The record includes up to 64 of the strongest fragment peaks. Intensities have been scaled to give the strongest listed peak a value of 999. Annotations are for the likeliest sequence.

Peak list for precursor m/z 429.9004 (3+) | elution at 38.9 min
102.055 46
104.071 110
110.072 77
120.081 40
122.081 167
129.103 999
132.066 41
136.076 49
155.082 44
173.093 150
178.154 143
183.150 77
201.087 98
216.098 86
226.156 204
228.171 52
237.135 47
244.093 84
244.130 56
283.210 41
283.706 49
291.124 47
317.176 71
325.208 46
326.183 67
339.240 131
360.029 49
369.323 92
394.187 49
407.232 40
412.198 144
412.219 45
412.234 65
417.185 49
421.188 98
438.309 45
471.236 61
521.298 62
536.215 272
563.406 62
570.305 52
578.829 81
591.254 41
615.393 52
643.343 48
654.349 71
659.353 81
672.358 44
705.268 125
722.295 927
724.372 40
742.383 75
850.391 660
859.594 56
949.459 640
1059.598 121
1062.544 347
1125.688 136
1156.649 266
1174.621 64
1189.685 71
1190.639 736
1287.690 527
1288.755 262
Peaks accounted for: 722.295 y5 | 1190.639 y9 | 850.391 y6 | 949.459 y7 | 1287.690 parent | 1062.544 y8 | 536.215 y4 | 226.156 b2 | 339.240 b3 | 705.268 y5-NH3 | 421.188 y3 | 228.171 int(VK) | 283.706 b5++ | 417.185 y6-NH3++ | 438.309 b4
Assignment: PKIVKWDRDM [99%]
Elemental formula: C58H94N16O15S
Calculated monoisotopic mass: 1286.6805 Da
From protein: Beta-2-microglobulin (B2M, P61769)
Neutral mass: 1286.679 Da

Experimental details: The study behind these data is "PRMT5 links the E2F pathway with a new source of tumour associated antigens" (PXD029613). Taxon: Homo sapiens. Sample details: strain: HCT116; material: colon cancer cells. Measurement was carried out with no protease digestion. Instrument for these spectra: Orbitrap Fusion Lumos.